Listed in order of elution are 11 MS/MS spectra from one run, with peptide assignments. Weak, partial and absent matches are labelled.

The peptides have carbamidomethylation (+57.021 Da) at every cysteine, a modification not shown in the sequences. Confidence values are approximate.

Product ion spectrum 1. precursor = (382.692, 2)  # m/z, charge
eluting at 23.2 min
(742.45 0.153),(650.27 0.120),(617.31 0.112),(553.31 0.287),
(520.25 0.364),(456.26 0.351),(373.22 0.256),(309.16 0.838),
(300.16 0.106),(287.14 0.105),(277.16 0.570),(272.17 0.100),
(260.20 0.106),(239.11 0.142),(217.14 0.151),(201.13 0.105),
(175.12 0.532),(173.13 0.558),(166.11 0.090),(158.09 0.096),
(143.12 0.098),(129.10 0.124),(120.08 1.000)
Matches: none found

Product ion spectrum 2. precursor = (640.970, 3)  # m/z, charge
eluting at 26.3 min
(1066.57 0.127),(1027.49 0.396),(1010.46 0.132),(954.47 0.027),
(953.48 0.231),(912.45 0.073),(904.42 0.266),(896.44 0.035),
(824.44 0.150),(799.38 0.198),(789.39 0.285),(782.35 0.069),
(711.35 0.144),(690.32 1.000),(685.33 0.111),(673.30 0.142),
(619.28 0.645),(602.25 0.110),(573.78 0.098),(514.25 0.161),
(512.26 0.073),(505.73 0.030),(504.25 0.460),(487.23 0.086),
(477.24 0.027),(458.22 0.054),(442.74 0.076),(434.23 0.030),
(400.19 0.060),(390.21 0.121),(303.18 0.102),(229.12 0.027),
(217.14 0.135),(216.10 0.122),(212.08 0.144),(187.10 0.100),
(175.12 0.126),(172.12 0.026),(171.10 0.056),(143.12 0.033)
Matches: not identified
Part of the spectrum fits: NTLELAQHAER [z=2] - 175.12 y1 | 216.10 b2 | 458.22 b4 | 512.26 y4 | 711.35 y6 | 824.44 y7 | 953.48 y8 | 1066.57 y9

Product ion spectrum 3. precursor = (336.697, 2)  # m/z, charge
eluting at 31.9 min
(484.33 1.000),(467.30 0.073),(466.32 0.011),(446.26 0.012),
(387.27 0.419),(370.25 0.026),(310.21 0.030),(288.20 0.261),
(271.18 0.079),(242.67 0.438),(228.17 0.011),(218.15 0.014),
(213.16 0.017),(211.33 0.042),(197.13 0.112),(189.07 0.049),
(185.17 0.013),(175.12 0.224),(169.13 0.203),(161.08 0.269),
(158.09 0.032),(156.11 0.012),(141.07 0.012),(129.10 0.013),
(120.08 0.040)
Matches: unidentified

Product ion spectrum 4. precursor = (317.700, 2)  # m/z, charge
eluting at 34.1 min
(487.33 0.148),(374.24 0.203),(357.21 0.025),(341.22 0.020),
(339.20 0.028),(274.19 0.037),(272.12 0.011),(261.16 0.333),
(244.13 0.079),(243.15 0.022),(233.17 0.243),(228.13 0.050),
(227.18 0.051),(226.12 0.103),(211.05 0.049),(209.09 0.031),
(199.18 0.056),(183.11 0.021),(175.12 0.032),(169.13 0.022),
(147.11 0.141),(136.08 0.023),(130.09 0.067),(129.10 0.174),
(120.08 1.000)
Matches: none found

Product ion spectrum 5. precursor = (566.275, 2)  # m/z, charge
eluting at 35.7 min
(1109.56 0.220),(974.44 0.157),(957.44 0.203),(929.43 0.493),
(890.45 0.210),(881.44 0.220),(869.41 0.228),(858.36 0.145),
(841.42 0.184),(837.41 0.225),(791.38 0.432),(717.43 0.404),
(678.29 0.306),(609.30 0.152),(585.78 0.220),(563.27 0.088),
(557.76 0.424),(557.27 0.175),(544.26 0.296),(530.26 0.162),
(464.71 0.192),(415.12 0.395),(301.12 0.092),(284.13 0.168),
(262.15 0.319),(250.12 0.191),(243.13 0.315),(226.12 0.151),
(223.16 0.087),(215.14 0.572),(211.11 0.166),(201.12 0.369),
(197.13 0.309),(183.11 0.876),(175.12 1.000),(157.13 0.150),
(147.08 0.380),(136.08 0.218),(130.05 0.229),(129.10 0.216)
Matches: no peptide assigned

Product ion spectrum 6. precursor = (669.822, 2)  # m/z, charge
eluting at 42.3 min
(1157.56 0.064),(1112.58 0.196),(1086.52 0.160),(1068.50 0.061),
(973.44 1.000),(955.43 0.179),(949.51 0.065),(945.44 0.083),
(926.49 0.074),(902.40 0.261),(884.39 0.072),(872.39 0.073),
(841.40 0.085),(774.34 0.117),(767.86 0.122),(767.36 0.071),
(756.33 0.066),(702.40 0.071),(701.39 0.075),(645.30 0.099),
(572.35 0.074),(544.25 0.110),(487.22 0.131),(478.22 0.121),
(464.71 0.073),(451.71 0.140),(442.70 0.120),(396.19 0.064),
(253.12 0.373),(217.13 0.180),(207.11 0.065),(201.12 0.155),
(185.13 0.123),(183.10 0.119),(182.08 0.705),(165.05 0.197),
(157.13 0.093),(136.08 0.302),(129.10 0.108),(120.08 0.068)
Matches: unassigned

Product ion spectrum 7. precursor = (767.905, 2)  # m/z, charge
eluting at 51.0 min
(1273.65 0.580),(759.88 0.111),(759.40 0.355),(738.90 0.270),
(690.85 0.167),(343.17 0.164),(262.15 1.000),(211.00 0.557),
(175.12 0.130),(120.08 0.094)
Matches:
- RADGSIGGLFIADSR - possible, 60%
Explained peaks: 120.08 F immonium | 175.12 y1 | 262.15 y2 | 343.17 b3 | 759.40 parent-17^2 | 1273.65 b13

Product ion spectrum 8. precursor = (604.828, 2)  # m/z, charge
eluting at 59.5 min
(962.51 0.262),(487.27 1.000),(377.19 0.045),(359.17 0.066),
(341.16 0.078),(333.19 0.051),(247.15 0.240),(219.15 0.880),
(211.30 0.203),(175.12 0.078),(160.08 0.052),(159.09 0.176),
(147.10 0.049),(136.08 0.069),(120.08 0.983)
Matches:
- FVAGTFVPGWK - likely, 70%
Explained peaks: 120.08 F immonium | 159.09 W immonium | 219.15 a2 | 247.15 b2 | 333.19 y2 | 341.16 internal PGW | 487.27 y4 | 962.51 y9

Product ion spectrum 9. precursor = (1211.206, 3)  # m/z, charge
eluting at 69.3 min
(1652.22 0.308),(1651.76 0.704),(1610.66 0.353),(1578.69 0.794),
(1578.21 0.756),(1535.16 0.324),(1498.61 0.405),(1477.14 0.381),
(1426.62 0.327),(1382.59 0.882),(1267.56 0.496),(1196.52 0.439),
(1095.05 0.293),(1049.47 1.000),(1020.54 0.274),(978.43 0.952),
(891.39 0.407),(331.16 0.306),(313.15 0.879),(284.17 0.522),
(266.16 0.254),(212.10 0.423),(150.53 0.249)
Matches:
- GTATFSDTANAISQAHDFWLDDAFASGGSAGYDHK - possible, 60%
Explained peaks: 212.10 b3-18 | 284.17 y2 | 313.15 b4-18 | 331.16 b4 | 891.39 y9 | 978.43 y10 | 1049.47 y11 | 1196.52 y12 | 1267.56 y13 | 1382.59 y14

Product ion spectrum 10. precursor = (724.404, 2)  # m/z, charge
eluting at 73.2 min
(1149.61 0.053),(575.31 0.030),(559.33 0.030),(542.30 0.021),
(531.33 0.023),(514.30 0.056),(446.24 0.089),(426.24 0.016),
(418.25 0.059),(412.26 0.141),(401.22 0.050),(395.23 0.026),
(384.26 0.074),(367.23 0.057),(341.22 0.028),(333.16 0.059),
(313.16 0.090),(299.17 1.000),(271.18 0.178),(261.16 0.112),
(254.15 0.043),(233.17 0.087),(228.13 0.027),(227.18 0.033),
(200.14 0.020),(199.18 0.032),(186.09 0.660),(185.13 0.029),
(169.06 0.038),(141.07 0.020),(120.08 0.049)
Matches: no confident match

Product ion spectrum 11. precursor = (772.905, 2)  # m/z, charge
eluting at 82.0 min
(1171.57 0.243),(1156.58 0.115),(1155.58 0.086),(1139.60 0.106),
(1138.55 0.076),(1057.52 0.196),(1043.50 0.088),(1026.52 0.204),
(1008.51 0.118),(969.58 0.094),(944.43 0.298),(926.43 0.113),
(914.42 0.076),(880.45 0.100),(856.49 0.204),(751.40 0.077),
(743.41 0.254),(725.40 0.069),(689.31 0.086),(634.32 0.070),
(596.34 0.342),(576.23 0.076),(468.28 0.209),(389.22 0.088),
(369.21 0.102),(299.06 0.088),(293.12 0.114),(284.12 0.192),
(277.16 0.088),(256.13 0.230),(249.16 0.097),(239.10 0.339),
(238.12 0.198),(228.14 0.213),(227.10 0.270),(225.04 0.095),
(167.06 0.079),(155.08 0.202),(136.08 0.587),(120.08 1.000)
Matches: no reliable match

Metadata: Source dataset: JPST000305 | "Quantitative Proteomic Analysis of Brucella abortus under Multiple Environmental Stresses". The biological material was derived from Brucella abortus. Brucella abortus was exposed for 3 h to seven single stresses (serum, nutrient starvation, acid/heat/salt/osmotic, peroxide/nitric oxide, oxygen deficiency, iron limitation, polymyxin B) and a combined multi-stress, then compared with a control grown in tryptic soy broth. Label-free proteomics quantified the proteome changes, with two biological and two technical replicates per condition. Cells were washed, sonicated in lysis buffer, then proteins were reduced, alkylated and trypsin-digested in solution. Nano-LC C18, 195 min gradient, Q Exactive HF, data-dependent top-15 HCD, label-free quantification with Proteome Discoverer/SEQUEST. The sample: strain: 104-M; material: cells. Cleavage enzyme: trypsin.